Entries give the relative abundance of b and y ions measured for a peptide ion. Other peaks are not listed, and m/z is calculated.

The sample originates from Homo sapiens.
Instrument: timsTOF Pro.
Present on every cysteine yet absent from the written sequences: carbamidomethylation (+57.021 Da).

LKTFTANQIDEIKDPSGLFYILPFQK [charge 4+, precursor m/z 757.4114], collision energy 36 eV
275.17   33.6 <y2>
422.24   64.7 <y3>
490.30   22.1 <b4>
519.29   90.6 <y4>
591.35   14.0 <b5>
613.35   14.5 <y10 2+>
632.38   100.0 <y5>
662.39   15.3 <b6>
745.46   48.5 <y6>
776.43   17.4 <b7>
809.43   35.3 <b14 2+>
904.49   43.8 <b8>
908.52   26.4 <y7>
929.98   37.9 <b17 2+>
986.52   33.6 <b18 2+>
1055.59   3.8 <y8>
1060.06   34.5 <b19 2+>
1062.07   28.1 <y18 2+>
1141.59   35.3 <b20 2+>
1168.68   9.4 <y9>
1225.70   12.3 <y10>
1261.64   20.8 <b11>

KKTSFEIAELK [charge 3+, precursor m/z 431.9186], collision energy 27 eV
389.24   49.7 <y3>
453.26   52.8 <b8 2+>
460.28   49.1 <y4>
573.36   100.0 <y5>
574.32   44.2 <b10 2+>
702.40   30.1 <y6>
721.39   69.3 <b6>
936.50   32.5 <y8>

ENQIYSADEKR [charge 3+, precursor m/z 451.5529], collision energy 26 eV
432.26   62.2 <y3>
434.71   57.9 <y7 2+>
547.28   100.0 <y4>
618.32   62.2 <y5>
705.35   30.0 <y6>
868.42   40.7 <y7>

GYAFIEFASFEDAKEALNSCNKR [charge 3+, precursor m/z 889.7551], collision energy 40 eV
221.09   65.5 <b2>
292.13   69.8 <b3>
332.66   76.3 <y5 2+>
439.20   60.4 <b4>
546.27   65.5 <y9 2+>
552.28   14.4 <b5>
610.31   40.3 <y10 2+>
645.83   74.1 <y11 2+>
664.32   38.1 <y5>
767.87   100.0 <y13 2+>
778.36   28.1 <y6>
828.39   67.6 <b7>
841.40   61.1 <y14 2+>
884.92   80.6 <y15 2+>
891.45   35.3 <y7>
899.43   69.0 <b8>
920.44   53.2 <y16 2+>
962.48   50.3 <y8>
993.97   41.0 <y17 2+>
1058.49   67.6 <y18 2+>
1091.53   7.2 <y9>
1115.03   33.8 <y19 2+>
1290.66   46.8 <y11>

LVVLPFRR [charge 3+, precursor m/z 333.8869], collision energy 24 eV
239.65   100.0 <y3 2+>
288.17   57.0 <y4 2+>
344.72   88.9 <y5 2+>
394.25   83.7 <y6 2+>
478.29   64.5 <y3>
575.34   49.6 <y4>
688.43   77.1 <y5>
787.49   35.5 <y6>

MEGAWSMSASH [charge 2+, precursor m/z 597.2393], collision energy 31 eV
261.09   68.6 <b2>
314.15   24.0 <y3>
318.11   44.5 <b3>
389.15   25.3 <b4>
401.18   39.7 <y4>
532.22   46.3 <y5>
575.23   26.2 <b5>
619.25   100.0 <y6>
662.26   24.9 <b6>
805.33   47.2 <y7>
876.37   22.7 <y8>
933.39   49.3 <y9>
1062.43   14.8 <y10>

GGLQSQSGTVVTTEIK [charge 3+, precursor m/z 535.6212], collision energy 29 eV
490.29   100.0 <y4>
591.33   98.7 <y5>
658.32   34.2 <b7>
690.40   65.8 <y6>
947.54   56.6 <y9>
1034.57   47.4 <y10>

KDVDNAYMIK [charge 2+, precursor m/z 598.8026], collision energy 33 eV
244.13   94.9 <b2>
260.20   81.0 <y2>
343.20   73.4 <b3>
391.24   46.8 <y3>
554.30   92.4 <y4>
625.34   30.4 <y5>
643.30   74.7 <b6>
739.38   65.8 <y6>
806.37   81.0 <b7>
854.41   63.3 <y7>
937.41   86.1 <b8>
953.48   87.4 <y8>
1068.50   100.0 <y9>

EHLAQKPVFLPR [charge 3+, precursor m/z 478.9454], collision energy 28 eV
267.11   49.0 <b2>
272.17   34.3 <y2>
364.73   35.0 <y6 2+>
380.19   47.1 <b3>
385.26   31.9 <y3>
428.77   19.5 <y7 2+>
451.23   22.6 <b4>
452.26   44.8 <b8 2+>
532.32   37.7 <y4>
631.39   63.0 <y5>
728.45   100.0 <y6>
856.54   3.9 <y7>

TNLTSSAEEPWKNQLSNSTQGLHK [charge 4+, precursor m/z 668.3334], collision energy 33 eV
216.10   67.4 <b2>
284.17   40.0 <y2>
329.18   42.0 <b3>
342.20   22.0 <y6 2+>
430.23   64.3 <b4>
442.73   27.1 <y8 2+>
454.28   52.9 <y4>
486.25   67.0 <y9 2+>
517.26   28.6 <b5>
542.79   28.2 <y10 2+>
582.34   51.0 <y5>
675.33   11.0 <b7>
683.38   90.2 <y6>
727.89   83.2 <y13 2+>
729.85   15.3 <b13 2+>
770.42   18.0 <y7>
804.37   34.5 <b8>
820.93   35.7 <y14 2+>
850.42   25.1 <b15 2+>
869.46   100.0 <y15 2+>
884.46   50.2 <y8>
933.42   18.4 <b9>
933.98   36.9 <y16 2+>
971.49   44.3 <y9>
998.50   32.2 <y17 2+>
1030.47   40.8 <b10>
1034.02   20.8 <y18 2+>
1077.53   23.5 <y19 2+>
1084.57   20.8 <y10>
1171.57   25.1 <y21 2+>
1212.63   30.2 <y11>
1326.68   3.5 <y12>

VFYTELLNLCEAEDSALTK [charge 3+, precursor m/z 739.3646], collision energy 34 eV
432.28   60.2 <y4>
519.31   59.1 <y5>
562.25   11.4 <y10 2+>
634.34   44.3 <y6>
640.30   65.9 <b5>
675.81   100.0 <y12 2+>
753.38   72.7 <b6>
763.38   58.0 <y7>
834.42   95.4 <y8>
963.46   47.7 <y9>
980.51   64.7 <b8>
1123.49   84.1 <y10>
1350.62   46.6 <y12>

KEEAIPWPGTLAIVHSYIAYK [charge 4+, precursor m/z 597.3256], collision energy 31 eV
258.14   95.8 <b2>
310.18   51.6 <y2>
381.21   87.4 <y3>
387.19   46.3 <b3>
441.23   98.9 <y7 2+>
458.22   91.6 <b4>
490.76   71.6 <y8 2+>
555.28   81.1 <b10 2+>
571.31   12.6 <b5>
582.82   11.6 <y10 2+>
657.36   49.5 <y5>
668.36   30.5 <b6>
689.89   81.1 <y12 2+>
718.40   69.5 <y13 2+>
744.39   81.1 <y6>
766.93   100.0 <y14 2+>
854.44   48.4 <b7>
881.45   20.0 <y7>
980.52   63.1 <y8>
1003.54   47.4 <b18 2+>
1164.64   42.1 <y10>
1532.85   43.2 <y14>